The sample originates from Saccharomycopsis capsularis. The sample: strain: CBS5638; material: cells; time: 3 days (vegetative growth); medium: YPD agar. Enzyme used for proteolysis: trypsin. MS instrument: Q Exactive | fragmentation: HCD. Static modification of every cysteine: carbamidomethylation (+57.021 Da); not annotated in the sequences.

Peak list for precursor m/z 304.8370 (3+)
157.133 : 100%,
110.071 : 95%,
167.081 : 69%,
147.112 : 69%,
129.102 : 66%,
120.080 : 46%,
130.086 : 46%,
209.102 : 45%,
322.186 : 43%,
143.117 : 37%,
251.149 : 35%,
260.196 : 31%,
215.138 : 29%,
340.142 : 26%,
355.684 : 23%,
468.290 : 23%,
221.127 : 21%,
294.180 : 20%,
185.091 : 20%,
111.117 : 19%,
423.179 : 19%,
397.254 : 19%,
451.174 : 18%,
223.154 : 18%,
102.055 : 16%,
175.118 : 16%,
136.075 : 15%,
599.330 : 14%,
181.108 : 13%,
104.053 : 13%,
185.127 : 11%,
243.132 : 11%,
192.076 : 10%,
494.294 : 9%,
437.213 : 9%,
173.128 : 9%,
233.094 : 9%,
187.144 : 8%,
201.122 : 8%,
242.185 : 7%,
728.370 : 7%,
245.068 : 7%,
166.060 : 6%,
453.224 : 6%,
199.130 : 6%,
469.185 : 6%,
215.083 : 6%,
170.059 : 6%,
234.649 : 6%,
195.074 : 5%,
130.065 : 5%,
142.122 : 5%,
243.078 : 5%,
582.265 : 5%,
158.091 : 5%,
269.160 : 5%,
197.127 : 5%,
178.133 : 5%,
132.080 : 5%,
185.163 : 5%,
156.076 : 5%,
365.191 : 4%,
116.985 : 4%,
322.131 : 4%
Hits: {"ALEMAHLK": "99%"}
PTMs: none; Theoretical neutral mass: 911.4899 Da; Precursor error: -0.8 ppm; Explained intensity: 51%; Bonds covered: 6 of 7; Order taken from the database: A1-L2
What each peak is: 147.112 = y1+; 260.196 = y2+; 397.254 = y3+; 199.130 = y3++; 468.290 = y4+; 234.649 = y4++; 599.330 = y5+; 728.370 = y6+; 185.127 = b2+; 129.102 = y1-H2O+; 130.086 = y1-NH3+; 242.185 = y2-H2O+; 355.684 = y6-H2O++; 157.133 = a2+; 322.186 = int. AHL; 340.142 = int. MAH; 453.224 = int. MAHL; 469.185 = int. EMAH; 102.055 = Imm-E; 104.053 = Imm-M; 110.071 = Imm-H